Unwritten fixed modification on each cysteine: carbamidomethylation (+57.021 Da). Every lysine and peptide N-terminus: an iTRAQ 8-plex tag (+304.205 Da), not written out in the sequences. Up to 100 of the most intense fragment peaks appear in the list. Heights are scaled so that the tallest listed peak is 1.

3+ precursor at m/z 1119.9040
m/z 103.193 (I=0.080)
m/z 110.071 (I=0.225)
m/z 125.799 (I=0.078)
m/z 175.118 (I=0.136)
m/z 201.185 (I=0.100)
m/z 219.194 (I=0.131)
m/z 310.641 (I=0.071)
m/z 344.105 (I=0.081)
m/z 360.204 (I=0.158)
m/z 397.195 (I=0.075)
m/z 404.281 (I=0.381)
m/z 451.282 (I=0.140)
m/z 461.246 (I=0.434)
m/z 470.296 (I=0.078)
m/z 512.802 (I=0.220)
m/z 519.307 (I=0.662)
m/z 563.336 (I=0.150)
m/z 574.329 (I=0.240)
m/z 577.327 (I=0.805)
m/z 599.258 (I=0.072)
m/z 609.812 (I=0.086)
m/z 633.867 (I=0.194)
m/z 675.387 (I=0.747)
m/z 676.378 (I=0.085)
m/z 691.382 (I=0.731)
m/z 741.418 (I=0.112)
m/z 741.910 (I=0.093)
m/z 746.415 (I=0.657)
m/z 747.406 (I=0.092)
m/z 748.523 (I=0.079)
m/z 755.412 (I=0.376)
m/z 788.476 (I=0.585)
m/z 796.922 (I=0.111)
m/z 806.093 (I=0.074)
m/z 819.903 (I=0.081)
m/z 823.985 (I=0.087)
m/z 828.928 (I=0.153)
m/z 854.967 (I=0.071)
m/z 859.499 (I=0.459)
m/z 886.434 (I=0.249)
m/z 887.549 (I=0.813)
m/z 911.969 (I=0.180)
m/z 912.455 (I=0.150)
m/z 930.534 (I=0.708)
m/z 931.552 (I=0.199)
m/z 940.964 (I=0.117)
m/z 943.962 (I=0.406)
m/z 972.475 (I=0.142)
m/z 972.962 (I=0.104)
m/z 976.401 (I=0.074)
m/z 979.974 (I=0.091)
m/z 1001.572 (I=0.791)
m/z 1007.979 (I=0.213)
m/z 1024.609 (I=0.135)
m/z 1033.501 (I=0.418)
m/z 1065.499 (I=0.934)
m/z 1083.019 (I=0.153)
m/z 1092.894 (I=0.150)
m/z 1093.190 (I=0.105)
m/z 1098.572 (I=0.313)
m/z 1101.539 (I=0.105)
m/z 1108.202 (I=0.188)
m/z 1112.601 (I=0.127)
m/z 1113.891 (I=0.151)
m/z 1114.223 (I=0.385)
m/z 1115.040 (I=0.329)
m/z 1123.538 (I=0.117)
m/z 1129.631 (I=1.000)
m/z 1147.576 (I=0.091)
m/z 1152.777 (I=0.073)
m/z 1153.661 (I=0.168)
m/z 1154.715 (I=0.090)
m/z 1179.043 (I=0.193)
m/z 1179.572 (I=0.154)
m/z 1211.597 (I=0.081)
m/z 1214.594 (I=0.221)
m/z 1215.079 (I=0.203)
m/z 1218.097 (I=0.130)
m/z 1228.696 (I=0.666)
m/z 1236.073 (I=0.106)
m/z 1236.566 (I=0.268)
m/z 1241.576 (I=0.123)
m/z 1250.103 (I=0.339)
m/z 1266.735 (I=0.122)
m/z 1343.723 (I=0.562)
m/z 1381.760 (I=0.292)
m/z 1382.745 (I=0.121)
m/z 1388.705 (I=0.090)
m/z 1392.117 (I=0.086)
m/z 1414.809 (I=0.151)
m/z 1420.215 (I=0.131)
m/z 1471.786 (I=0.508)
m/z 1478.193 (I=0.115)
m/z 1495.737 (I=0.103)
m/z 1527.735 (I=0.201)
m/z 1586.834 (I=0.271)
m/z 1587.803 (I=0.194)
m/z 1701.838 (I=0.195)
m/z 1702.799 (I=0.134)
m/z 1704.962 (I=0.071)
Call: VDGVIVHELDQM[Oxidation]DDGADVQAALATLTGQR (99%)
Mods: oxidation on M12
Formula: C134[13C]7H233N40[15N]O51S
Monoisotopic mass: 3356.6825 Da
Precursor error: +2.3 ppm
Share of listed intensity explained: 73%
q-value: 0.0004
Protein: Glutaredoxin (GLRXC1, B7FSF4)
Position in protein: 95-123
Taxon: Phaeodactylum tricornutum
Neutral mass: 3356.690 Da
Fragment annotation:
y1	175.118
y3	360.204
y4	461.246
y5	574.329
y7	746.415
y8	859.499
y9	930.534
y10	1001.572
y11	1129.631
y12	1228.696
y13	1343.723
y15	1471.786
y17	1701.838
y23(2+)	1236.073
y27(2+)	1420.215
b1	404.281
b2	519.307
b4	675.387
b5	788.476
b6	887.549
b7	1024.609
b7(2+)	512.802
b8	1153.661
b8(2+)	577.327
b9	1266.735
b9(2+)	633.867
b10	1381.760
b10(2+)	691.382
b11(2+)	755.412
b12(2+)	828.928
b13(2+)	886.434
b14(2+)	943.962
b15(2+)	972.475
b16(2+)	1007.979
b17(2+)	1065.499
b18(2+)	1115.040
b20(2+)	1214.594
b21(2+)	1250.103
y11-17	1112.601
y19-18(2+)	979.974
b21-17(2+)	1241.576
p-64(3+)	1098.572
p-18(3+)	1113.891
p-17(3+)	1114.223
imm(H)	110.071
y23(2+) iso1	1236.566

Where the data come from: The origin of the sample is Phaeodactylum tricornutum. Recorded for this sample: material: cells. For digestion, trypsin was used. The measurements were made on LTQ Orbitrap Velos.